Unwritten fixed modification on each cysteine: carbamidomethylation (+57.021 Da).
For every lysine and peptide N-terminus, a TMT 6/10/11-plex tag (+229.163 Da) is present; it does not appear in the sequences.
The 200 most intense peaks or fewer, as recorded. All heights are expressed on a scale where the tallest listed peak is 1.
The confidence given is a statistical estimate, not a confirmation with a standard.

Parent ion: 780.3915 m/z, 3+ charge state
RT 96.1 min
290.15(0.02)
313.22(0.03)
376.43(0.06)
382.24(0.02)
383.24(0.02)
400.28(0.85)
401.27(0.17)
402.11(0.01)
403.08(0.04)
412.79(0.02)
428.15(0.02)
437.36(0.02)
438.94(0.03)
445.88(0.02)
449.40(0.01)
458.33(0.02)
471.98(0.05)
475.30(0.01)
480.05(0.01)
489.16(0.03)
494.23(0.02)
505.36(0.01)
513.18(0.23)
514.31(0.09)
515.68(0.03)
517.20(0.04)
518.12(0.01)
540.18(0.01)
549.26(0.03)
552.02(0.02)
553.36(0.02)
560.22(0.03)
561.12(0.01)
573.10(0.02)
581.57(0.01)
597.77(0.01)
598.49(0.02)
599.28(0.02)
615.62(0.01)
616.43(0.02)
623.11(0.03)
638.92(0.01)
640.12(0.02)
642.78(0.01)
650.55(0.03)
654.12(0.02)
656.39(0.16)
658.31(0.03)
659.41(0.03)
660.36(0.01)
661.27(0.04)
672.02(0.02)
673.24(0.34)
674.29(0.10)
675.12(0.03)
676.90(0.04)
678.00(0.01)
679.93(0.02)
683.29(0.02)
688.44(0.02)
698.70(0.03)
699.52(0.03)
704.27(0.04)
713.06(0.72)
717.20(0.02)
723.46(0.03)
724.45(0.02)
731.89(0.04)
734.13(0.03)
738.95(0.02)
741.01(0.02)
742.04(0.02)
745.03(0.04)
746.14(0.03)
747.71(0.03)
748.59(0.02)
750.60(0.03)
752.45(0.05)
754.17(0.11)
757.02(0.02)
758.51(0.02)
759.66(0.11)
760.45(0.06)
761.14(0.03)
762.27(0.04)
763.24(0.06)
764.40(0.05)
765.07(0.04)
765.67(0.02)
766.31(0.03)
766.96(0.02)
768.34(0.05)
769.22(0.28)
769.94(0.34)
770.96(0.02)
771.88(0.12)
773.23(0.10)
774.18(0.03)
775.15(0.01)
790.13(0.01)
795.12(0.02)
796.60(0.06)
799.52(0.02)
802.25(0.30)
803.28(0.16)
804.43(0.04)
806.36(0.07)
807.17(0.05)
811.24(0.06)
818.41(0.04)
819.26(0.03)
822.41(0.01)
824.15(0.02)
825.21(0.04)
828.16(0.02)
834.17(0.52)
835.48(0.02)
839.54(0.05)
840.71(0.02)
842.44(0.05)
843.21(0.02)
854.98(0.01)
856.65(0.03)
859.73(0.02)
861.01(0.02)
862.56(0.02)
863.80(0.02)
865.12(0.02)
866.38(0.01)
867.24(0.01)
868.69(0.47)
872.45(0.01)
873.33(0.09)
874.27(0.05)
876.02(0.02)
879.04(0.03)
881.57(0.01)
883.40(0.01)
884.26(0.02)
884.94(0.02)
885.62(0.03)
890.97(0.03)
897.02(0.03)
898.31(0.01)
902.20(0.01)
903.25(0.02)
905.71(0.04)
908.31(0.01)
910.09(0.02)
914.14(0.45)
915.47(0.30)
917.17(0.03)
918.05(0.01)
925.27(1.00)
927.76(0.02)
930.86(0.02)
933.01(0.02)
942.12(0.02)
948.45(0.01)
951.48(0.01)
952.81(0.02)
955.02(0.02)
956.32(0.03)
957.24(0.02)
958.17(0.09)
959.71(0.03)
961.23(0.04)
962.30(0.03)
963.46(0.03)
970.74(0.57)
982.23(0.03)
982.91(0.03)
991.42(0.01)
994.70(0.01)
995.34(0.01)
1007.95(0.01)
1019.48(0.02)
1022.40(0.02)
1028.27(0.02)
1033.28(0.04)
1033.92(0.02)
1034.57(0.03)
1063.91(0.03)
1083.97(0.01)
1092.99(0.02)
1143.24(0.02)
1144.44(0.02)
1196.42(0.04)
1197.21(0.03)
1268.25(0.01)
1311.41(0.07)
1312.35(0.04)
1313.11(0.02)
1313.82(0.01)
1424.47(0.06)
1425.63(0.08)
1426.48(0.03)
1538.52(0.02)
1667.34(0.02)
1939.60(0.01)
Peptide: SDQLSLCYDILECLPQR
ID confidence: 0.99
PTMs: only the fixed ones
Mass error: +1.1 ppm
Matched intensity: 45%
Backbone bonds with an ion: 8 of 16
Protein: Neuroblastoma amplified sequence (Nbas, E9Q411)
Location: 1004-1020
Protein's organism: Mus musculus
Identified fragments:
400.28,y3
513.18,y4
802.25,y6
915.47,y7
560.22,b3
873.33,b6
1196.42,b8
1311.41,b9
656.39,b9^2
713.06,b10^2
769.22,b11^2
914.14,b13^2
970.74,b14^2
673.24,y5 or b4
834.17,y13^2 or b12^2
401.27,y3 M+1
514.31,y4 M+1
803.28,y6 M+1
874.27,b6 M+1
1312.35,b9 M+1

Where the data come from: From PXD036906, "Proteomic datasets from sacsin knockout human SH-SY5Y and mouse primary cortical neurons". The sample originates from Mus musculus. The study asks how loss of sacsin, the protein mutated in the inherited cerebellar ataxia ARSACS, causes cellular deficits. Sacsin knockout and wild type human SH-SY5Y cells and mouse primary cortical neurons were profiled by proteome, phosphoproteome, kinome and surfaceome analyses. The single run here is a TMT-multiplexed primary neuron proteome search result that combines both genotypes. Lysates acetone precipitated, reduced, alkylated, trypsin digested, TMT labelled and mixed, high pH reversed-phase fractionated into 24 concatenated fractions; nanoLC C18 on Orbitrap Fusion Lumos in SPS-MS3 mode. Digestion: trypsin. These are CID spectra. The fragment scans are low resolution (about ±0.5 m/z).